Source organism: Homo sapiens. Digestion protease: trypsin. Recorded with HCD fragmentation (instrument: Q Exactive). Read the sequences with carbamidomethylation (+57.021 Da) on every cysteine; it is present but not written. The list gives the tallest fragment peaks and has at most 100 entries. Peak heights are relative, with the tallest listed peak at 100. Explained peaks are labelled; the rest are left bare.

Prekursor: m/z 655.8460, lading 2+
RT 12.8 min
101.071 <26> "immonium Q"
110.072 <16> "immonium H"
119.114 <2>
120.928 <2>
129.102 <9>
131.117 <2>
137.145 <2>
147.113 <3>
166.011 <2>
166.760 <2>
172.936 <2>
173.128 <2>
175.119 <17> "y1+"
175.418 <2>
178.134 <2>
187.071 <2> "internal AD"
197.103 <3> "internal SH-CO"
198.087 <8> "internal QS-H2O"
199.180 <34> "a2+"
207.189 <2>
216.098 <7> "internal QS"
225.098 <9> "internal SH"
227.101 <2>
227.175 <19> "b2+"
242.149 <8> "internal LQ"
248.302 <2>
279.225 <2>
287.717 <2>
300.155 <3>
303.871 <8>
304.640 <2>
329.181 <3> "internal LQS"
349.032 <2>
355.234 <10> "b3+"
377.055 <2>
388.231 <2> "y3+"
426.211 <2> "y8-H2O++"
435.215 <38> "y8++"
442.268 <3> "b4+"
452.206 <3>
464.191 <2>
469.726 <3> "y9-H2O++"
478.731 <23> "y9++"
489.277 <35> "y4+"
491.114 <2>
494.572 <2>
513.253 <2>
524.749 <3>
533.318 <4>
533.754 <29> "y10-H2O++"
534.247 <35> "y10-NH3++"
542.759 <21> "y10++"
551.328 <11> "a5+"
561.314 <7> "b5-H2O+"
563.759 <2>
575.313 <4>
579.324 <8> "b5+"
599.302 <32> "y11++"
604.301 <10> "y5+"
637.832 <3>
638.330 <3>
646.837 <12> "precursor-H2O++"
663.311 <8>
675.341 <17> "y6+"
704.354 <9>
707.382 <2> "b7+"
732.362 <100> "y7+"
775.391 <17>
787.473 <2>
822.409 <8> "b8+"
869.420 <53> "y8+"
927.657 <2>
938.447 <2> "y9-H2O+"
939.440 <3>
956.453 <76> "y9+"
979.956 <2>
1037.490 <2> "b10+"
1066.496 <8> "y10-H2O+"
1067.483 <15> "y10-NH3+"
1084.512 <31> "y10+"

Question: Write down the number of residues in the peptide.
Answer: The peptide is 12 residues long.

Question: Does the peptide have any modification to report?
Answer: No.

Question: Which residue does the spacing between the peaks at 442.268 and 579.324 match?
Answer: The separation is 137.056, consistent with histidine (H) at residue mass 137.059.

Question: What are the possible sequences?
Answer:
* LLQSHGADTNVR	0.99

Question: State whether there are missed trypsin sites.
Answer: Missed sites: 0.

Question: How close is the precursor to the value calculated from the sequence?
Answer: The expected m/z is 655.8442, making the error +2.7 ppm.

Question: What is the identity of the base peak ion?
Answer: At m/z 732.362: y7+, corresponding to the last 7 residues (GADTNVR), charge 1+.

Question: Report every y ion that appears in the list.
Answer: y1, y3, y4, y5, y6, y7, y8, y9, y10 and y11.